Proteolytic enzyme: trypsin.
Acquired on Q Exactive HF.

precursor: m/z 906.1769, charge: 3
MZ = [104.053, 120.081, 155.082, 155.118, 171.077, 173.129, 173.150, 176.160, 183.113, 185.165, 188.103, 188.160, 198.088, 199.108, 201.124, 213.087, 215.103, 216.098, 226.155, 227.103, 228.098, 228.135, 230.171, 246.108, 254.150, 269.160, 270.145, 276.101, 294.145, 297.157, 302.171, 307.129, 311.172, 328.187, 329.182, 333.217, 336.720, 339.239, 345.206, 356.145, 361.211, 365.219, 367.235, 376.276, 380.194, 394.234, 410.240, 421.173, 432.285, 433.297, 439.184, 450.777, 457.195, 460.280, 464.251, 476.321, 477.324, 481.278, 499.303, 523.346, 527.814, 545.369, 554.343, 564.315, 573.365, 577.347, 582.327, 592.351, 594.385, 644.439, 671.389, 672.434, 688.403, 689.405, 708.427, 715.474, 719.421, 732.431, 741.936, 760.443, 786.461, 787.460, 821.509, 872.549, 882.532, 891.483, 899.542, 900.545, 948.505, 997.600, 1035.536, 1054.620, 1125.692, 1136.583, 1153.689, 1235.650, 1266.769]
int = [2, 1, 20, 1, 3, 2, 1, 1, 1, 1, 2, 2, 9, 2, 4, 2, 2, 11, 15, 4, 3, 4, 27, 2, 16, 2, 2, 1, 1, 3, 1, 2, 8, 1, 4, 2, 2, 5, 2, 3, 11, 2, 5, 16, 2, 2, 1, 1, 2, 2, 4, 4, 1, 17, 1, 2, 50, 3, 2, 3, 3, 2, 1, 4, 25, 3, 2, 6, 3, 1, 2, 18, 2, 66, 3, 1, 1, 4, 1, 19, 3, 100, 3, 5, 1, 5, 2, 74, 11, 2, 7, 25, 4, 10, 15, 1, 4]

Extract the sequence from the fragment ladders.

Precursor (3+) at m/z 906.1769: neutral mass 2715.509 Da.

The y series is read from the C-terminus and starts from water plus a proton (19.018):
y1 376.276: +357.258 = K(+229.16)
y2 477.324: +101.048 = T
y3 592.351: +115.027 = D
y4 689.405: +97.054 = P
y5 760.443: +71.038 = A
y6 891.483: +131.040 = M
y7 948.505: +57.022 = G
y8 1035.536: +87.031 = S
y9 1136.583: +101.047 = T
y10 1235.650: +99.067 = V
Going from the last y ion to the whole peptide (MH+): 1480.87 = a gap, left open

b ions: N-terminus first, starting mass one proton (1.007):
b1 361.211: +360.204 = M with the terminal +229.16
b2 460.280: +99.069 = V
b3 573.365: +113.085 = L/I
b4 672.434: +99.069 = V
b5 787.460: +115.026 = D
b6 900.545: +113.085 = L/I
b7 997.600: +97.055 = P
b8 1054.620: +57.020 = G
b9 1153.689: +99.069 = V
b10 1266.769: +113.080 = L/I

Given the precursor mass, the b ion at 1266.769 and the y ion at 1235.650 break bonds that are 215.10 apart: a gap that may be N + T, or Q + S (this step gives no order)

Result: (tmt)-MVLVDLPGVL{215.10}VTSGMAPDTK(tmt), incomplete where a mass is shown. Read L as L or I.

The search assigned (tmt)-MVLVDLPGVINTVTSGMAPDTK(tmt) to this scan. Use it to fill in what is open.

Gap 215.10 -> NT (215.091)
The peptide's calculated mass is 2715.496 Da.

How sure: 0.99
Annotated peaks: {"imm M": 104.053, "PG internal": 155.082, "TV-CO internal": 173.129, "TV-H2O internal": 183.113, "NT-CO internal": 188.103, "NT-H2O internal": 198.088, "TV internal": 201.124, "PD internal": 213.087, "VD internal": 215.103, "NT internal": 216.098, "TSG-H2O internal": 228.098, "IN internal": 228.135, "cleaved tag": 230.171, "TSG internal": 246.108, "PGV internal": 254.150, "SGM internal": 276.101, "TVT internal": 302.171, "INT-H2O internal": 311.172, "LVD internal": 328.187, "INT internal": 329.182, "a1": 333.217, "y4++": 345.206, "b1": 361.211, "LPGV internal": 367.235, "y1": 376.276, "a2": 432.285, "b2": 460.280, "y2": 477.324, "PGVIN internal": 481.278, "a3": 545.369, "b3": 573.365, "PGVINT internal": 582.327, "y3": 592.351, "a4": 644.439, "y4-H2O": 671.389, "b4": 672.434, "y4": 689.405, "y5": 760.443, "b5": 787.460, "a6": 872.549, "b6-H2O": 882.532, "y6": 891.483, "b6": 900.545, "y7": 948.505, "b7": 997.600, "y8": 1035.536, "b8": 1054.620, "a9": 1125.692, "y9": 1136.583, "b9": 1153.689, "y10": 1235.650, "b10": 1266.769}